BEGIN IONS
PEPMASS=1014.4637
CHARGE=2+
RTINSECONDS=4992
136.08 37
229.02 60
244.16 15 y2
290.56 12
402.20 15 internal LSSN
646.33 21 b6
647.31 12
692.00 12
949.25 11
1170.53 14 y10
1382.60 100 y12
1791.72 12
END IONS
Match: MLSSNIPDGFC[Carbamidomethyl]EQSAFPK - 0.60 or something unlisted - 0.40
Precursor neutral mass: 2026.913 Da

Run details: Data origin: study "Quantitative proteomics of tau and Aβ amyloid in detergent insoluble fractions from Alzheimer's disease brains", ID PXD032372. Organism(s): Homo sapiens. Protein digestion was performed with trypsin. Acquired on Orbitrap Eclipse with HCD.